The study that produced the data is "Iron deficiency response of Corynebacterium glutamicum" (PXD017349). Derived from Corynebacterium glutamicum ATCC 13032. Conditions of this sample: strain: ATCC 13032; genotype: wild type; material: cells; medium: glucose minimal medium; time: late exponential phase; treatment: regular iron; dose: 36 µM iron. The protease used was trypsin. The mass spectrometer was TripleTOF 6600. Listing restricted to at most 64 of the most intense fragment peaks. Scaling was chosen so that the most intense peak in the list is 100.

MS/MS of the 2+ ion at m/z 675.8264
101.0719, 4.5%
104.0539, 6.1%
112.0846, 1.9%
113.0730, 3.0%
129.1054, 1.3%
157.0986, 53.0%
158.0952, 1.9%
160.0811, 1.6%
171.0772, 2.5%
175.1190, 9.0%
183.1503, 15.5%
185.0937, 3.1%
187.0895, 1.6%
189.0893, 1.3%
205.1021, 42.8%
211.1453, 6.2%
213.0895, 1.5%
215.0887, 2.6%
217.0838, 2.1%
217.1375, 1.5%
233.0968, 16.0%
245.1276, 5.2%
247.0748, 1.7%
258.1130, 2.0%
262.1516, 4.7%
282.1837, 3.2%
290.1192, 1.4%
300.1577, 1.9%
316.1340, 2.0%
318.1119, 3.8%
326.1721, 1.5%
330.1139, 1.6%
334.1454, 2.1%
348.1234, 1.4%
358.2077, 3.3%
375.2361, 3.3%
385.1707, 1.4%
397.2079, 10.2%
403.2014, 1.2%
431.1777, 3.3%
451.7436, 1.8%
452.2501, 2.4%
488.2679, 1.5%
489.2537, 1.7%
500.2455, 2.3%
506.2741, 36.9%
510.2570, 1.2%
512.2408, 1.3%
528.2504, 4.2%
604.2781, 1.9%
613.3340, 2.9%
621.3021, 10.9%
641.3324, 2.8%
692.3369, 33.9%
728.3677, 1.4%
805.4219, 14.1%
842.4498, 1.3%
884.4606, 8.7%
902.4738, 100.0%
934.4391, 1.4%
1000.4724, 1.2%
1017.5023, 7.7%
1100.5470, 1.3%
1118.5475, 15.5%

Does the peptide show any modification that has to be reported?
No, nothing to report.

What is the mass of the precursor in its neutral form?
Result 1349.638 Da; calc: (m/z − 1.00728) × 2.

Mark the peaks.
175.1190 (y1+ +R), 262.1516 (y2+ +S), 375.2361 (y3+ +L), 506.2741 (y4+ +M), 621.3021 (y5+ +D), 692.3369 (y6+ +A), 805.4219 (y7+ +I), 902.4738 (y8+ +P), 451.7436 (y8++), 1017.5023 (y9+ +D), 1118.5475 (y10+ +T), 233.0968 (b2+ +TM), 334.1454 (b3+ +T), 158.0952 (y1-NH3+), 245.1276 (y2-NH3+), 358.2077 (y3-NH3+), 488.2679 (y4-H2O+), 489.2537 (y4-NH3+), 604.2781 (y5-NH3+), 884.4606 (y8-H2O+), 1000.4724 (y9-NH3+), 500.2455 (y9-H2O++), 1100.5470 (y10-H2O+), 215.0887 (b2-H2O+), 316.1340 (b3-H2O+), 205.1021 (a2+), 183.1503 (int. PI-CO), 211.1453 (int. PI), 217.0838 (int. TD), 247.0748 (int. DM), 282.1837 (int. PIA), 300.1577 (int. IAD), 318.1119 (int. ADM), 326.1721 (int. DPI), 330.1139 (int. MTD-H2O), 348.1234 (int. MTD), 397.2079 (int. DPIA), 528.2504 (int. PIADM), 641.3324 (int. PIADML), 104.0539 (immonium M)

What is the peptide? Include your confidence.
  TMTDPIADMLSR | 0.99

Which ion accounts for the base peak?
The annotation at m/z 902.4738 is y8+, which stands for the last 8 residues (PIADMLSR), charge 1+.

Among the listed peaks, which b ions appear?
b2 and b3.

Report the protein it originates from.
Small ribosomal subunit protein uS8 (rpsH, Q8NSX8), residues 2 to 13.